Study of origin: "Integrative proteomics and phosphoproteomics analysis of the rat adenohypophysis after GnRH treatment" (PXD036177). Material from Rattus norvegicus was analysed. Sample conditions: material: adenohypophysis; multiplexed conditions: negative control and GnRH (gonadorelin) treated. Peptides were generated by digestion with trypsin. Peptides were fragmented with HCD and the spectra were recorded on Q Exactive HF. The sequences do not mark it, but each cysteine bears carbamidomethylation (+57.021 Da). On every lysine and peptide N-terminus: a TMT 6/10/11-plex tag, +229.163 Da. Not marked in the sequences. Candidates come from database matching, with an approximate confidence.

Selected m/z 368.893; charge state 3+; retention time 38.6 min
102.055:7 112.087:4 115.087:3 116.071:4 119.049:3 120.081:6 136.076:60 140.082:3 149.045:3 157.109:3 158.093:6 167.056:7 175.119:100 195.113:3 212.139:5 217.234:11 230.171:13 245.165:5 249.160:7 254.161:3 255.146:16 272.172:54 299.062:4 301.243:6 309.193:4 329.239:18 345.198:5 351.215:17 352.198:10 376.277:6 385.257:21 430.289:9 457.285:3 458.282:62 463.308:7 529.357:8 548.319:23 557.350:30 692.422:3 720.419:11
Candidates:
- VEVYLPR [near certain, 99%]
Chemical formula: C49[13C]4H86N11[15N]O13; Intensity explained: 80%; Bond coverage: 6 of 6; From protein: Neuroserpin (Serpini1, Q9JLD2); Protein's organism: Rattus norvegicus
What each peak is: 175.119 (y1), 272.172 (y2), 385.257 (y3), 548.319 (y4), 329.239 (b1), 458.282 (b2), 557.350 (b3), 720.419 (b4), 157.109 (y1-H2O), 158.093 (y1-NH3), 254.161 (y2-H2O), 255.146 (y2-NH3), 301.243 (a1), 430.289 (a2), 529.357 (a3), 692.422 (a4), 102.055 (immonium E), 112.087 (immonium R-NH3), 136.076 (immonium Y), 230.171 (cleaved tag)